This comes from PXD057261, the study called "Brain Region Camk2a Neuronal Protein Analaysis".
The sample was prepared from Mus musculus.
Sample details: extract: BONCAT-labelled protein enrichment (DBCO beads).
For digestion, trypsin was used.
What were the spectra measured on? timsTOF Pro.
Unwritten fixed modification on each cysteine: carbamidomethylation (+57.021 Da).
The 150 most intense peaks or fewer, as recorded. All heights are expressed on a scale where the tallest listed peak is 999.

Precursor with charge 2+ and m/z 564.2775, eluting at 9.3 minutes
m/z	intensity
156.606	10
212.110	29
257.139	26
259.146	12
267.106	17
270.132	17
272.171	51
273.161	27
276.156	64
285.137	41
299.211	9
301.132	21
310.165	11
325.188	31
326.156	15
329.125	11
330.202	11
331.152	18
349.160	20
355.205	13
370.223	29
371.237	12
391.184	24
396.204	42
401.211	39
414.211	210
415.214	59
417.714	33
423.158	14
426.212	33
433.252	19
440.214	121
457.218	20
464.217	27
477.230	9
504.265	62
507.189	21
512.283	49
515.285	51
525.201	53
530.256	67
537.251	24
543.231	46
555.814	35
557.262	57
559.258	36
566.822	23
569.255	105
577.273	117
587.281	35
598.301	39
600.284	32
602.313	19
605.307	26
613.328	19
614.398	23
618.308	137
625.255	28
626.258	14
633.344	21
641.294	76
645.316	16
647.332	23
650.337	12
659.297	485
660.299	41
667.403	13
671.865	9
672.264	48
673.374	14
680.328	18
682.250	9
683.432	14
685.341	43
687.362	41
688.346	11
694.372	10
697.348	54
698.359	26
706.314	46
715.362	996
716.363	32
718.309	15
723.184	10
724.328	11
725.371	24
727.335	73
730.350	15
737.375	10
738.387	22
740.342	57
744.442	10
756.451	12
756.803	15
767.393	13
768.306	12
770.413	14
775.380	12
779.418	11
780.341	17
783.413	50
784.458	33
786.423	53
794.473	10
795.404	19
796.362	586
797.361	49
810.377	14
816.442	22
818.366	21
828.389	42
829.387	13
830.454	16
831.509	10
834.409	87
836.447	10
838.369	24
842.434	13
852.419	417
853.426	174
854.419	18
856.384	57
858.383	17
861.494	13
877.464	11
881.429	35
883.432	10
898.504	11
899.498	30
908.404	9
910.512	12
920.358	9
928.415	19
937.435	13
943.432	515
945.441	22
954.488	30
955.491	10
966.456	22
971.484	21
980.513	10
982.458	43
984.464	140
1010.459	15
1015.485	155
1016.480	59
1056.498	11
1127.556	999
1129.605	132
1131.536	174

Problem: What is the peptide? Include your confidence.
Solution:
1. AIFHEEEPR (0.99)

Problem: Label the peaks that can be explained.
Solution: 272.171 y2, 401.211 y3, 477.230 b8^2+, 530.256 y4, 598.301 b5, 641.294 y5-H2O, 659.297 y5, 660.299 y5 isotope, 727.335 b6, 796.362 y6, 797.361 y6 isotope, 828.389 a7, 829.387 a7 isotope, 838.369 b7-H2O, 856.384 b7, 943.432 y7, 1056.498 y8